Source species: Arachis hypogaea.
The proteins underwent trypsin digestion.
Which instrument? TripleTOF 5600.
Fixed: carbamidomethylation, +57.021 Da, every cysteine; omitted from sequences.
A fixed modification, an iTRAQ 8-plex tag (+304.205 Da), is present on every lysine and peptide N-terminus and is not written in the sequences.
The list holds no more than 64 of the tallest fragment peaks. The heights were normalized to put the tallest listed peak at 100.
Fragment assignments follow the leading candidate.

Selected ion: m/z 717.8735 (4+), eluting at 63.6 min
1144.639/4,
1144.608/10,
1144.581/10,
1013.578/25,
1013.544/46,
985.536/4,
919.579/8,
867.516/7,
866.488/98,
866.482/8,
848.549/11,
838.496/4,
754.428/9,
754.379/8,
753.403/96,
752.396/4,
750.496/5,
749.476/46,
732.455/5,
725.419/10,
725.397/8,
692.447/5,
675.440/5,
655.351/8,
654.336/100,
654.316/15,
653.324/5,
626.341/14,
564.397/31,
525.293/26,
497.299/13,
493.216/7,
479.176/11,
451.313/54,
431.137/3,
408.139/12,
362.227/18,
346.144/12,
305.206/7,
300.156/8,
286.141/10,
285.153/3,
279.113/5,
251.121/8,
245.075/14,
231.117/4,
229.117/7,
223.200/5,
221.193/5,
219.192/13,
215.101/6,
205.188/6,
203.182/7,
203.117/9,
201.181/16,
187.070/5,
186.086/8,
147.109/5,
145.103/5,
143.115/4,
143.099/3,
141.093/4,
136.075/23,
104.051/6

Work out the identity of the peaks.
451.313 is y1 +K | 564.397 is y2 +L | 692.447 is y3 +Q | 749.476 is y4 +G | 848.549 is y5 +V | 919.579 is y6 +A | 362.227 is b1 +G | 525.293 is b2 +Y | 654.336 is b3 +E | 753.403 is b4 +V | 866.488 is b5 +L | 1013.544 is b6 +F | 1144.608 is b7 +M | 732.455 is y4-NH3 | 655.351 is y9-NH3++ | 497.299 is a2 | 626.341 is a3 | 838.496 is a5 | 186.086 is internal-GQ | 187.070 is internal-DA | 215.101 is internal-VD | 229.117 is internal-EV | 245.075 is internal-DE | 251.121 is internal-FM-CO | 279.113 is internal-FM | 285.153 is internal-VGQ | 408.139 is internal-DEY | 479.176 is internal-DEYA | 104.051 is Imm-M | 136.075 is Imm-Y

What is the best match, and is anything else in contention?
GYEVLFMVDAIDEYAVGQLK (high, 99%)

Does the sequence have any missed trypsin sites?
No site was missed.

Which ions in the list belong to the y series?
y1, y2, y3, y4, y5 and y6.